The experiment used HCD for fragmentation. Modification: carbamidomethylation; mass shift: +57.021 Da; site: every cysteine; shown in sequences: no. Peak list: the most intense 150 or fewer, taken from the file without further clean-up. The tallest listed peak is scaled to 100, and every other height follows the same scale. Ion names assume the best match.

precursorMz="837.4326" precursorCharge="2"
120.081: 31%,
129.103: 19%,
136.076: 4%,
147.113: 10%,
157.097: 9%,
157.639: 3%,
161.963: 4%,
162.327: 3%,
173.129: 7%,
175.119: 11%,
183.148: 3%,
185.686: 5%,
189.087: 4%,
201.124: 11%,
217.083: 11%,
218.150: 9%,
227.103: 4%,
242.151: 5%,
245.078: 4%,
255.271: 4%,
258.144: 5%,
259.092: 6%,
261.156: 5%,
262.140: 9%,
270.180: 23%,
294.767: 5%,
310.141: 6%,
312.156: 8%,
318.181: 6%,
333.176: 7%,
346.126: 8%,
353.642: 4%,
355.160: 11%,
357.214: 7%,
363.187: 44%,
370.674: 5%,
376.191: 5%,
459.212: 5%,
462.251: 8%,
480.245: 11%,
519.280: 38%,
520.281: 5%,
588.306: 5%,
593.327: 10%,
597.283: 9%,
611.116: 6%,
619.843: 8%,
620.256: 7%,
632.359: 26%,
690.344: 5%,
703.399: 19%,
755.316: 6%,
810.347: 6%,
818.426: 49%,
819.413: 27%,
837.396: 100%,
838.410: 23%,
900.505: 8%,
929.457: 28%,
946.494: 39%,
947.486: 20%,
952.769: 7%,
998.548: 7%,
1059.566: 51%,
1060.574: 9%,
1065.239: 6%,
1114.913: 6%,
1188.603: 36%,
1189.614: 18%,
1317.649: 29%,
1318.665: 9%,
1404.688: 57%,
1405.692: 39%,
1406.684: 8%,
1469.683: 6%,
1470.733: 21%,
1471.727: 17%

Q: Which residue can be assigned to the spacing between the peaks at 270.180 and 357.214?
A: Delta = 87.034; match: serine (S) (residue mass 87.032).

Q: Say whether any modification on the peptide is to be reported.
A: Nope.

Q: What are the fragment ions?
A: 129.10 is a2; 147.11 is y1; 157.10 is b2; 173.13 is IS-CO internal; 189.09 is SE-CO internal; 201.12 is IS internal; 217.08 is SE internal; 242.15 is LQ internal; 258.14 is GVT internal; 259.09 is EE internal; 262.14 is y2; 270.18 is b3; 346.13 is SEE internal; 357.21 is b4; 363.19 is y3; 459.21 is ISEE internal; 462.25 is y4; 519.28 is y5; 520.28 is y5 M+1; 597.28 is b6-H2O; 632.36 is y6; 703.40 is y7; 818.43 is y8; 929.46 is y9-NH3; 946.49 is y9; 1059.57 is y10; 1060.57 is y10 M+1; 1188.60 is y11; 1189.61 is y11 M+1; 1317.65 is y12; 1404.69 is y13; 1405.69 is y13 M+1; 1406.68 is y13 M+2

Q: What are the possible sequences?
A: GVISEELQDALGVTDK
Confidence: very high, 99%

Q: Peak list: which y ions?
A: y1, y2, y3, y4, y5, y6, y7, y8, y9, y10, y11, y12 and y13.

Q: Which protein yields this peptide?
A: Zinc finger CCHC domain-containing protein 8 (ZCCHC8, Q6NZY4), residues 289 to 304.